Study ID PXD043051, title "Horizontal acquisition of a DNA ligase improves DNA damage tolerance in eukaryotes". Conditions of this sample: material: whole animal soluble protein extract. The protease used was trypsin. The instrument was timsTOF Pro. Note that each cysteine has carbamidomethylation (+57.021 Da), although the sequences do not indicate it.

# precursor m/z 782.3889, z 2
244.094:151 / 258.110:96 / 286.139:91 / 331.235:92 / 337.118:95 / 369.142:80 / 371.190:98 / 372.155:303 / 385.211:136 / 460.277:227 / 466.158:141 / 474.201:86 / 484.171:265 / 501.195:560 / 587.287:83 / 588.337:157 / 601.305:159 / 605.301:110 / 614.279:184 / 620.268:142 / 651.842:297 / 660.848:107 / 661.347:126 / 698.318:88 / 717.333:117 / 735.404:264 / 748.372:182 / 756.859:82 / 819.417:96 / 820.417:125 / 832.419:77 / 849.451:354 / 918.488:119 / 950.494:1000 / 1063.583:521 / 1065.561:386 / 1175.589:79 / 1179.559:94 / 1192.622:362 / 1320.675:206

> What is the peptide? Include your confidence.
DQQEITNFQELAK
Estimated confidence: 0.99

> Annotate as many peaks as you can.
- 244.094: b2
- 258.110: QE internal
- 331.235: y3
- 372.155: b3
- 460.277: y4
- 484.171: b4-NH3
- 501.195: b4
- 588.337: y5
- 614.279: b5
- 651.842: y11-H2O++
- 660.848: y11++
- 661.347: y11++ isotope
- 735.404: y6
- 832.419: y7-NH3
- 849.451: y7
- 950.494: y8
- 1063.583: y9
- 1175.589: y10-NH3
- 1192.622: y10
- 1320.675: y11
Likely interfering peptide: DIGVTCVAFSGGQPR (2+, m/z 782.38): b3 286.139, b4 385.211, y6 601.305, y7 748.372, y8 819.417, y11 1179.559